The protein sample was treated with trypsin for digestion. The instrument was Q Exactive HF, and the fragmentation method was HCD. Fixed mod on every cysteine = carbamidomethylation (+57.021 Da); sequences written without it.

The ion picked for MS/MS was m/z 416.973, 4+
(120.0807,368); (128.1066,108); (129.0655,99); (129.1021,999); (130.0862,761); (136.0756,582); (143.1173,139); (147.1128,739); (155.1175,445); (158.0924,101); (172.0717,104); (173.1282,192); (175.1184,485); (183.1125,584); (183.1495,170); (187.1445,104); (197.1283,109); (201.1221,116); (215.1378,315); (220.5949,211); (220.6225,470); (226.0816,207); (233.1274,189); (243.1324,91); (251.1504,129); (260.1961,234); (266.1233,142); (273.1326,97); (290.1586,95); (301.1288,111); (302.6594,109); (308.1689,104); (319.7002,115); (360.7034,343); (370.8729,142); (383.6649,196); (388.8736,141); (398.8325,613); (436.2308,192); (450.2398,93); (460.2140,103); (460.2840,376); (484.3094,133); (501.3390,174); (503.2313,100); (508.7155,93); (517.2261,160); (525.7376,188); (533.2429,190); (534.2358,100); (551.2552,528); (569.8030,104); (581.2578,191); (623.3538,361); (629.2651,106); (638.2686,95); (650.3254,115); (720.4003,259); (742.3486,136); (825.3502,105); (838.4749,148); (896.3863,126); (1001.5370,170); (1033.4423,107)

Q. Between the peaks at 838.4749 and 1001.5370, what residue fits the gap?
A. The interval measures 163.0621 and matches tyrosine (Y), residue mass 163.0633.

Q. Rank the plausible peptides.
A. IENGLHYEAHQLIK - 99%

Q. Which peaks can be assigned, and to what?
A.
- 129.1021: y(1)-18
- 130.0862: y(1)-17
- 147.1128: y(1)
- 136.0756: immonium Y
- 215.1378: a(2)
- 260.1961: y(2)
- 501.3390: y(4)
- 1001.5370: y(8)
- 838.4749: y(7)
- 484.3094: y(4)-17
- 319.7002: y(5)^2+
- 569.8030: y(9)^2+
- 187.1445: y(3)^2+
- 308.1689: internal-GLH
- 243.1324: b(2)

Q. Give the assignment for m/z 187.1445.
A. That's y(3)^2+ at m/z 187.1445, in other words the last 3 residues (LIK), charge 2+.